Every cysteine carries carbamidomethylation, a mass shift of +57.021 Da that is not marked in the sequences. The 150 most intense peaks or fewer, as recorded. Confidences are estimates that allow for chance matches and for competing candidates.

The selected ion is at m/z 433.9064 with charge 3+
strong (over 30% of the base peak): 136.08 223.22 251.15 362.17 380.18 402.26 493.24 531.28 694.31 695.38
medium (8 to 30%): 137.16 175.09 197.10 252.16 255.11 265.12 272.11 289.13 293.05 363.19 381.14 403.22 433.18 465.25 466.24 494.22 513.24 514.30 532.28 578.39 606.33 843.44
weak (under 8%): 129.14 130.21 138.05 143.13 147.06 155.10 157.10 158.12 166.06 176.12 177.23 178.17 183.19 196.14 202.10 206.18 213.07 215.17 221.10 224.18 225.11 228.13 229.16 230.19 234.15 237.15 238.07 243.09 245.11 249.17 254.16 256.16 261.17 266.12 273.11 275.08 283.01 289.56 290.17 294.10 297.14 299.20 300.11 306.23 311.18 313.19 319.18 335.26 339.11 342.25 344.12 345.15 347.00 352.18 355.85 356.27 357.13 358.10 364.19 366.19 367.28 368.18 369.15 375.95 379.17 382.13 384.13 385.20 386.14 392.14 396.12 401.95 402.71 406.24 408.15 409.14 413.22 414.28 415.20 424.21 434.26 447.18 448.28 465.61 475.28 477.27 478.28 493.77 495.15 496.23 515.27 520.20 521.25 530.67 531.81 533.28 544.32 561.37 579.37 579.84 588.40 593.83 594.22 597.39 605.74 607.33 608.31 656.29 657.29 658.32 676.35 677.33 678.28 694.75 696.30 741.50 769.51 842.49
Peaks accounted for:
mz,ion
136.08,imm. Y
175.09,y1
223.22,a2
251.15,b2
272.11,y2-NH3
289.13,y2
362.17,b3-H2O
363.19,b3-H2O iso1
380.18,b3
381.14,b3 iso1
402.26,y3
465.25,a4
493.24,b4
513.24,y4-H2O
531.28,y4
606.33,b5
607.33,b5 iso1
694.31,y5
Candidate sequences:
1. HLELIYEINR | secure, 99%
Mods: none
Elemental formula: C59H94N16O17
Error: -0.7 ppm
Explained intensity: 57%
Backbone bonds with an ion: 8 of 9
Protein match: Alpha-1,4 glucan phosphorylase (Tery_3694, Q10YB9)
Protein's organism: Trichodesmium erythraeum
Neutral mass: 1298.697 Da
Stretches of unproven order: H1-L2

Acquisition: The sample comes from Trichodesmium erythraeum IMS101. The sample was digested using trypsin. Source instrument: Orbitrap Fusion. MS2 resolution: low (0.5 m/z tolerance).